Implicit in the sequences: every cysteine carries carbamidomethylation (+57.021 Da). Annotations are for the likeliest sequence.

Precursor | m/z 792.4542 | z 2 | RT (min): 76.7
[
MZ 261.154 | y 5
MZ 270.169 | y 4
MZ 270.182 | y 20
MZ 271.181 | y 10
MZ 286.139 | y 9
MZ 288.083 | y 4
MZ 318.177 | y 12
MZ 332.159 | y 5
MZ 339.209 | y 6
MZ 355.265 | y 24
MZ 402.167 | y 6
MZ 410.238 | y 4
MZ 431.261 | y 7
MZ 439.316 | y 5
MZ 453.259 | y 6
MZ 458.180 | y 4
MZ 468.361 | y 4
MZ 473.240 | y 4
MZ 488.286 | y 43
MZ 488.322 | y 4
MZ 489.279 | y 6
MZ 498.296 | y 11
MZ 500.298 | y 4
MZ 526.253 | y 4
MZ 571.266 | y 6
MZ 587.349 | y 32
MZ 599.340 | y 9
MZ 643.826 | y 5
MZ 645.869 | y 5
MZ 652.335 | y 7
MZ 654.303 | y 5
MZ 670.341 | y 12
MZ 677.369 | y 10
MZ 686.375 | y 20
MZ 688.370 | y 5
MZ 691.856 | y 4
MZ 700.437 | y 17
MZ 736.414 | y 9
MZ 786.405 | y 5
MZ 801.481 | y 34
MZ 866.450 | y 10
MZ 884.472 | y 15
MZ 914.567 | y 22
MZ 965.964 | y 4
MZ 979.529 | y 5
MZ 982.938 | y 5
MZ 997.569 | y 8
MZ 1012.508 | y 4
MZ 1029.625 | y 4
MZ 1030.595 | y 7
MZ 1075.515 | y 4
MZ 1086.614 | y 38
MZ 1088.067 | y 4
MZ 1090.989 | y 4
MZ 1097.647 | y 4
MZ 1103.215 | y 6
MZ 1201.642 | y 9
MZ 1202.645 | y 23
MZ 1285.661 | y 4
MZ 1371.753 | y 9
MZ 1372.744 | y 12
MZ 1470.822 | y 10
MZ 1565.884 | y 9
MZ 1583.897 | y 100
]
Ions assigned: 261.154 y3 +GGK; 318.177 y4 +G; 431.261 y5 +L; 488.286 y6 +G; 587.349 y7 +V; 700.437 y8 +I; 801.481 y9 +T; 914.567 y10 +L; 1086.614 y12 +GD; 1201.642 y13 +D; 1371.753 y15 +GL; 686.375 y15 2+; 1470.822 y16 +V; 270.182 b3 +IVG; 498.296 b5 +LD; 670.341 b7 +GD; 884.472 b9 +LT; 997.569 b10 +I; 677.369 y15-H2O 2+; 652.335 b7-H2O; 866.450 b9-H2O; 1583.897 precursor; 286.139 internal GLD; 288.083 internal DGD
Assignment: IVGLDGDLTIVGLGGGK
Chance of being right: 99%
Calculated monoisotopic mass: 1582.8930 Da; Share of listed intensity explained: 65%; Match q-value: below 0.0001; Source protein: alcohol dehydrogenase (SAMN05444388_11243, A0A1M5TUD4)

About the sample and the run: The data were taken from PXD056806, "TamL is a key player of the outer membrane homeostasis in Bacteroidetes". The sample is from Flavobacterium johnsoniae. For digestion, trypsin was used. Mass spectrometer used: timsTOF Pro.